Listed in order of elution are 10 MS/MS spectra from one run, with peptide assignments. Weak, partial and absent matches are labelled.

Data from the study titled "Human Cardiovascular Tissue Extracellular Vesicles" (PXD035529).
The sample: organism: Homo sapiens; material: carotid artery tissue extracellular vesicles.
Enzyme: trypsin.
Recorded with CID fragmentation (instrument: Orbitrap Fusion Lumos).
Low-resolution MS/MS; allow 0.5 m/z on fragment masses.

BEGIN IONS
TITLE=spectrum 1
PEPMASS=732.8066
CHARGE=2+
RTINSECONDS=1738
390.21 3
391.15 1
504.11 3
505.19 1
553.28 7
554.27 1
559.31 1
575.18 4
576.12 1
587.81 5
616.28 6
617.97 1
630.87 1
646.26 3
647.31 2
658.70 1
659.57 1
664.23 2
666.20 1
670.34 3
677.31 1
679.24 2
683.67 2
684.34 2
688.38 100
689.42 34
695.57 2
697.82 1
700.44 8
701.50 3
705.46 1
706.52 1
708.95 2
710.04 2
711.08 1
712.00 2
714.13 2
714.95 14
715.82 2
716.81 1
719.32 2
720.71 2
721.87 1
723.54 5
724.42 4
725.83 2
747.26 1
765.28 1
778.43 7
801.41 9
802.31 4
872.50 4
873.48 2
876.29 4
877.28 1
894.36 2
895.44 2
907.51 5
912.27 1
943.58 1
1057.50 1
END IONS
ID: EM[+31.9898]NDAATFYTNR
Assignment confidence: 0.85
Modified residues: dioxidation on M2; Calculated mass: 1463.5987 Da; Error: -0.0 ppm; Share of listed intensity explained: 18%; Bonds covered: 5 of 11; Observed mass: 1463.599 Da
Marked peaks:
| m/z | ion |
|---|---|
| 390.21 | y3 |
| 391.15 | y3 13C |
| 504.11 | b4-H2O |
| 553.28 | y4 |
| 554.27 | y4 13C |
| 575.18 | b5-H2O |
| 646.26 | b6-H2O |
| 700.44 | y5 |
| 701.50 | y5 13C |
| 801.41 | y6 |
| 802.31 | y6 13C |
| 872.50 | y7 |
| 873.48 | y7 13C |

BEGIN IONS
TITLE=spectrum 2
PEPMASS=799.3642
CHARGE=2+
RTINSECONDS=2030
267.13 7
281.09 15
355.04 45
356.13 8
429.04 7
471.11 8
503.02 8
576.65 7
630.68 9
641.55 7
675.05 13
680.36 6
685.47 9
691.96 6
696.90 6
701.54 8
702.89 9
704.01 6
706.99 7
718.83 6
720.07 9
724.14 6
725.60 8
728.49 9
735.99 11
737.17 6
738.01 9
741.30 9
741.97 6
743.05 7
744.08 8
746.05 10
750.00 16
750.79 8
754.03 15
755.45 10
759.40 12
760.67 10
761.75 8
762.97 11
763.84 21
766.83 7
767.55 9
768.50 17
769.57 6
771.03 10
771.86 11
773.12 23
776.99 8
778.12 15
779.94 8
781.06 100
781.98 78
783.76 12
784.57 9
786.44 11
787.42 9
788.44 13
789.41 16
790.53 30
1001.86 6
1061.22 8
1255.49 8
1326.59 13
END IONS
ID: M[+31.9898]SLSSM[+15.9949]EVDVQAPR
Assignment confidence: 0.35
Observed mass: 1596.714 Da
Marked peaks:
| m/z | ion |
|---|---|
| 471.11 | y4 |
| 685.47 | y6 |
| 790.53 | precursor-H2O++ |
| 1255.49 | b11 |
| 1326.59 | b12 |

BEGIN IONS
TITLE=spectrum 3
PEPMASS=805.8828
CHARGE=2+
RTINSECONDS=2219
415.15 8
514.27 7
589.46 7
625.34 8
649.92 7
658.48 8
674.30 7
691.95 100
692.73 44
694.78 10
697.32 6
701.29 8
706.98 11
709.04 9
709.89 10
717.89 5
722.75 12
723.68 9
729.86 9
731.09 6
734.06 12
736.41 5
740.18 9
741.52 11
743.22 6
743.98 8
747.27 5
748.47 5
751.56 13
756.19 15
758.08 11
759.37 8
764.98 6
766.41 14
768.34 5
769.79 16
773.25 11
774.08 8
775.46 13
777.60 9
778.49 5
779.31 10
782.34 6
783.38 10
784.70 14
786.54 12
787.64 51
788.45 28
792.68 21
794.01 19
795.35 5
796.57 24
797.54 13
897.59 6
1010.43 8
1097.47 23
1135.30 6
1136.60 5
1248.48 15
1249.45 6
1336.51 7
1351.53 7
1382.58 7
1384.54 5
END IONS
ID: VEADVSLSSM[+31.9898]QGDLK
Assignment confidence: 0.85
Modified residues: dioxidation on M10; Calculated mass: 1609.7505 Da; Error: +0.3 ppm; Share of listed intensity explained: 22%; Bonds covered: 6 of 14; Observed mass: 1609.751 Da
Marked peaks:
| m/z | ion |
|---|---|
| 415.15 | b4 |
| 514.27 | b5 |
| 691.95 | y13++ |
| 783.38 | b8-H2O |
| 897.59 | y8 |
| 1010.43 | y9 |
| 1097.47 | y10 |
| 1351.53 | b13 |
| 1382.58 | y13 |

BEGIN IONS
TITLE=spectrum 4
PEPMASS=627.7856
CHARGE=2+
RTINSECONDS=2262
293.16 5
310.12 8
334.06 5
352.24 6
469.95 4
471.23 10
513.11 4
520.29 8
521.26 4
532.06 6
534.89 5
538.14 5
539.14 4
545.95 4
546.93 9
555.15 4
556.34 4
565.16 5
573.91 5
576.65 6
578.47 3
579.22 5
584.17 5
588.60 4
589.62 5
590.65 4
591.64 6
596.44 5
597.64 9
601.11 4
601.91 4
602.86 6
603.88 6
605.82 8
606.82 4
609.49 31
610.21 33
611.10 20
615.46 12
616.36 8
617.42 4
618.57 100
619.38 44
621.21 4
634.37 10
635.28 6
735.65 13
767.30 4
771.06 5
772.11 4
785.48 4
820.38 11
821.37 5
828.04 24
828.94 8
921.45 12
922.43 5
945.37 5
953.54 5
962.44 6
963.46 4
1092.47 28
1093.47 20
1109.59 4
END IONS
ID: W[+31.9898]DTGENPIYK
Assignment confidence: 0.85
Modified residues: dioxidation on W1; Calculated mass: 1253.5564 Da; Error: +0.2 ppm; Share of listed intensity explained: 29%; Bonds covered: 5 of 9; Observed mass: 1253.557 Da
Marked peaks:
| m/z | ion |
|---|---|
| 293.16 | y2-NH3 |
| 310.12 | y2 |
| 334.06 | b2 |
| 520.29 | y4 |
| 521.26 | y4 13C |
| 618.57 | precursor-H2O++ |
| 621.21 | b5 |
| 634.37 | y5 |
| 820.38 | y7 |
| 821.37 | y7 13C |
| 921.45 | y8 |
| 922.43 | y8 13C |
| 945.37 | b8 |

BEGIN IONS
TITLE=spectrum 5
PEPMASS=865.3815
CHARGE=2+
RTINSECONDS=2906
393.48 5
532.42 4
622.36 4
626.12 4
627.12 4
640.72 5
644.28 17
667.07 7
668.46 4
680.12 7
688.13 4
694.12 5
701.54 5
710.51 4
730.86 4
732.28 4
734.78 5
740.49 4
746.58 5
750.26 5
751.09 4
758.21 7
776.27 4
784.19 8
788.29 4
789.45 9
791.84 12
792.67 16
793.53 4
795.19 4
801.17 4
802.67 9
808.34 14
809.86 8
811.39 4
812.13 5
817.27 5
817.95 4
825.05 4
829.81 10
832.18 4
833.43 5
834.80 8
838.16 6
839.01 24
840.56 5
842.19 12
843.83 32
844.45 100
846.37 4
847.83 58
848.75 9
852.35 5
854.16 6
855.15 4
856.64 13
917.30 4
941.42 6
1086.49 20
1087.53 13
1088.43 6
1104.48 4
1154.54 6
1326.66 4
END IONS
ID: no reliable match
Observed mass: 1728.748 Da

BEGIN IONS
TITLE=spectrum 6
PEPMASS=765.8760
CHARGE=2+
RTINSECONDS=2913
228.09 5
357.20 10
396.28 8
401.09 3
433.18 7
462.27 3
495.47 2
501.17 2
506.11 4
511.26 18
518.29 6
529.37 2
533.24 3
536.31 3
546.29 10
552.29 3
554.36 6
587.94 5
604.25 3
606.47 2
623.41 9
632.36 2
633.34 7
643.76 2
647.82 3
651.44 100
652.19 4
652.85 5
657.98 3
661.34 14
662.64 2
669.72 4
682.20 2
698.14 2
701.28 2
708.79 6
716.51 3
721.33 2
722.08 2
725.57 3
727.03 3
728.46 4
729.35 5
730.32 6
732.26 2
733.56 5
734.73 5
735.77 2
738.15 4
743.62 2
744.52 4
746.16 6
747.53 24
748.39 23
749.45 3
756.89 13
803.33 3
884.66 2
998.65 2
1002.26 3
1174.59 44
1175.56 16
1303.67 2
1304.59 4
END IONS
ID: NLEPEW[+15.9949]AAAASEVK
Assignment confidence: 0.65
Other contenders: NLEP[+15.9949]EWAAAASEVK - 0.05
Observed mass: 1529.737 Da
Marked peaks for the leading candidate:
| m/z | ion |
|---|---|
| 357.20 | b3 |
| 462.27 | y4 |
| 533.24 | y5 |
| 587.94 | y11++ |
| 604.25 | y6 |
| 728.46 | y8-H2O |
| 729.35 | y8-NH3 |
| 756.89 | precursor-H2O++ |
| 1174.59 | y11 |
| 1175.56 | y11 13C |
| 1303.67 | y12 |

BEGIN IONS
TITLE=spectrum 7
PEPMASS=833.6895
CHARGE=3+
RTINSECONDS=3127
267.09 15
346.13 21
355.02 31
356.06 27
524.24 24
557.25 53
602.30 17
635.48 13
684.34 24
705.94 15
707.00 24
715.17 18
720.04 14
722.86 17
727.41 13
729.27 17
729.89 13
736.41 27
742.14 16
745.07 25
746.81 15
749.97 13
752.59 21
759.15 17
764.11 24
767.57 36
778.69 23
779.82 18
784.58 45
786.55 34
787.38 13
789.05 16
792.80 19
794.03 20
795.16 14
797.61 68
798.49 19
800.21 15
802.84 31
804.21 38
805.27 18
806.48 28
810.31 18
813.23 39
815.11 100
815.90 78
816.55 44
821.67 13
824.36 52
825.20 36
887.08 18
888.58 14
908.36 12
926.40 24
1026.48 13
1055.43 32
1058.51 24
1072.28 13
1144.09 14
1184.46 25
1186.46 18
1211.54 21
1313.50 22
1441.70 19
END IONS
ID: IAQLEEELEEEQGNM[+31.9898]EAM[+15.9949]SDR
Assignment confidence: 0.40
Observed mass: 2498.047 Da
Marked peaks:
| m/z | ion |
|---|---|
| 524.24 | y4 |
| 684.34 | b6 |
| 722.86 | y12++ |
| 749.97 | b13++ |
| 813.23 | b7 |
| 888.58 | b15++ |
| 908.36 | y15++ or b8-H2O |
| 926.40 | b8 |
| 1055.43 | b9 |
| 1184.46 | b10 |
| 1186.46 | y10 |
| 1313.50 | b11 |
| 1441.70 | b12 |

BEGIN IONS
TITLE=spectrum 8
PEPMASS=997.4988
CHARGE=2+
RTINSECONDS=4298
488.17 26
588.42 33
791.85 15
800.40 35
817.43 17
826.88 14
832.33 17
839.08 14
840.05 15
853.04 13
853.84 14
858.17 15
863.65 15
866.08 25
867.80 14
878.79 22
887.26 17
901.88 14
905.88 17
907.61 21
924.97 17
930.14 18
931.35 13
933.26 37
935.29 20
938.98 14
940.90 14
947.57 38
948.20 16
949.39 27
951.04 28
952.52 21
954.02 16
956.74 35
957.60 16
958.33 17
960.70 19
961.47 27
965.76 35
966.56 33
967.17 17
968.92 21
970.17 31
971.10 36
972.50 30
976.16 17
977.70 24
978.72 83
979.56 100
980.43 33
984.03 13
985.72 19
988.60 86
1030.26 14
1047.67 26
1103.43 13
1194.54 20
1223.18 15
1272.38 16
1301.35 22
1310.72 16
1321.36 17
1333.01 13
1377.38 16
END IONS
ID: no peptide assigned
Observed mass: 1992.983 Da

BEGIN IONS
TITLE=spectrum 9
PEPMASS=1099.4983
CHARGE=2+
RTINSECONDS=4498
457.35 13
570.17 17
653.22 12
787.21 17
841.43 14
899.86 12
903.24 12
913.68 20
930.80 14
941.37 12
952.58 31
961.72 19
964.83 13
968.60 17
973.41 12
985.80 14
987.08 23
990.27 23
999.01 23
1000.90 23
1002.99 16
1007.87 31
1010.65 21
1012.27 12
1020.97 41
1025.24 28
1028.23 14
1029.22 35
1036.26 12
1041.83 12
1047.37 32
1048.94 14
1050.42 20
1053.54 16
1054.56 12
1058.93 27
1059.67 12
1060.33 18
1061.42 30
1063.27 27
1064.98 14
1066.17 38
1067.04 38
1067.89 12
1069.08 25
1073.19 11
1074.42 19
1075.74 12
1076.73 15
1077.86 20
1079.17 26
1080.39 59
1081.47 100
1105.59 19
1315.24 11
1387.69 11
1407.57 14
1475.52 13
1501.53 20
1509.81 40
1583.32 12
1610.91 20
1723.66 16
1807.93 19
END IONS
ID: EM[+15.9949]DPVTQLYTM[+31.9898]TSTLEYK
Assignment confidence: 0.40
Observed mass: 2196.982 Da
Marked peaks:
| m/z | ion |
|---|---|
| 570.17 | b5-H2O |
| 653.22 | y5 |
| 841.43 | y7 |
| 952.58 | y16-H2O++ |
| 961.72 | y16++ |
| 1105.59 | y9 |
| 1509.81 | y12 |
| 1610.91 | y13 |

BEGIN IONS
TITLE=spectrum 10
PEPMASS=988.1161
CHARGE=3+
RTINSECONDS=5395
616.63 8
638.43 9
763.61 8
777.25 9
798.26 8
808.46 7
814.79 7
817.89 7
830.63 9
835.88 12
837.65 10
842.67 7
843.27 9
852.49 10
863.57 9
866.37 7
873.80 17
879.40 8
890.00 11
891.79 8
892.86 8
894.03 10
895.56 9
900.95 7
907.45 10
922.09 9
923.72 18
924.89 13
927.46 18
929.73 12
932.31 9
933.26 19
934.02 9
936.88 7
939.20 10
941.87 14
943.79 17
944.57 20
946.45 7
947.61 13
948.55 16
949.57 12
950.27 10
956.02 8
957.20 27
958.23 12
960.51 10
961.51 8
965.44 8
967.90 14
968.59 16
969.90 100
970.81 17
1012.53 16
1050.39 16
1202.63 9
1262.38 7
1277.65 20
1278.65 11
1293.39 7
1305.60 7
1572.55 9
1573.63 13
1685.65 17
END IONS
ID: NEGEGAYEAELFVM[+31.9898]IPEEADYVGIER
Assignment confidence: 0.40
Observed mass: 2961.326 Da
Marked peaks:
| m/z | ion |
|---|---|
| 777.25 | y13++ |
| 817.89 | y14-H2O++ |
| 843.27 | b15++ |
| 947.61 | b17-H2O++ |
| 957.20 | y16++ |
| 1050.39 | b10 |
| 1277.65 | y11 |
| 1278.65 | y11 13C |
| 1293.39 | b12-NH3 |
| 1572.55 | b14 |
| 1685.65 | b15 |